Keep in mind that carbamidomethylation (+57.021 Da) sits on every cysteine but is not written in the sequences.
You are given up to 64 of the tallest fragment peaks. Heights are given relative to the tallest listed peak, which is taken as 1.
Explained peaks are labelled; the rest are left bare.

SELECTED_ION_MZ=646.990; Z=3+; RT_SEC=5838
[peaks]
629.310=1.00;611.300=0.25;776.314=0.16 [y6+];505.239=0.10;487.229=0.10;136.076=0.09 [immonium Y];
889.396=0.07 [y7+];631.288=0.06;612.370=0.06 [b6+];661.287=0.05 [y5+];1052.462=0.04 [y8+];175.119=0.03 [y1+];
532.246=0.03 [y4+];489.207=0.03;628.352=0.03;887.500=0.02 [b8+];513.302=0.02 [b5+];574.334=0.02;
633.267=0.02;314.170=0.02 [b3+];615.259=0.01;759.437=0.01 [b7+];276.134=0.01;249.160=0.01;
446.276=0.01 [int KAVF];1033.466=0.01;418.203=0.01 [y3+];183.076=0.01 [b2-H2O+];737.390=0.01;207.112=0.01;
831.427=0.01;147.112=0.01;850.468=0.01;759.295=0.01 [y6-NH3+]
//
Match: [Acetyl]-SALKAVFQYIDENQDR - 99%
Intensity explained: 28% | Bonds covered: 11 of 15 | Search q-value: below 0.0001 | Protein: Cytosolic non-specific dipeptidase (Cndp2, Q9D1A2) | Residues: 2-17 | Taxon: Mus musculus | Neutral mass: 1937.948 Da | Order not fixed by the main ion series: S1-L3, K4-A5, Q14-D15

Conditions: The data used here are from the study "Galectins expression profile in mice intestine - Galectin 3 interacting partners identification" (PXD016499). Sample source (organism): Mus musculus. Sample details: strain: C57BL/6; material: jejunum enterocytes. The protease used was trypsin. Fragmentation was carried out by HCD.